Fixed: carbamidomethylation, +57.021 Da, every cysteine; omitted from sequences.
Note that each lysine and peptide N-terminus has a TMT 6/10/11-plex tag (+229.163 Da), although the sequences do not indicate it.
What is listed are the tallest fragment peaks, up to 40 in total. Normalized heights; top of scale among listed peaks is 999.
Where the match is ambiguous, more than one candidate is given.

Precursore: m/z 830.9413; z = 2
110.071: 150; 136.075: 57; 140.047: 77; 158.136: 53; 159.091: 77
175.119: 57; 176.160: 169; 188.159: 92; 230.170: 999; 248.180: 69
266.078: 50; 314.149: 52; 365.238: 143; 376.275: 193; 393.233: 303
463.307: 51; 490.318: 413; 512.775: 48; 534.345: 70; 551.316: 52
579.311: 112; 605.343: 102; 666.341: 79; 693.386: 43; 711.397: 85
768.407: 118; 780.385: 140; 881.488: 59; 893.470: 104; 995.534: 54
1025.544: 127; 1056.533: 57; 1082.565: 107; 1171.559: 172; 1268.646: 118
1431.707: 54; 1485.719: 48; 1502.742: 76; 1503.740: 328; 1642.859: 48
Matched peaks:
136.075: Y immonium
159.091: W immonium
230.170: whole tag
365.238: a1
376.275: y1
393.233: b1
490.318: y2
551.316: a2
579.311: b2
605.343: y3
666.341: b3
768.407: y4
780.385: b4
881.488: y5
893.470: b5
995.534: y6
1056.533: b6
1082.565: y7
1171.559: b7
1268.646: y8
Rank 1: YWSNLYDNK (99%)
Calculated mass: 1659.8663 Da | Precursor error: +1.1 ppm | Explained intensity: 66% | From protein: ubiquitinyl hydrolase 1 (NEMVEDRAFT_v1g241051, A7RVV5) | Protein positions: 273-281 | Observed mass: 1659.868 Da | Residues the ladder does not order: none

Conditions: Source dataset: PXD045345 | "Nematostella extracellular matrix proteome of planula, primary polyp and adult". Sample origin: Nematostella vectensis. Sample details: material: decellularized mesoglea (extracellular matrix). The proteins were cleaved with trypsin. Spectra were acquired on Q Exactive.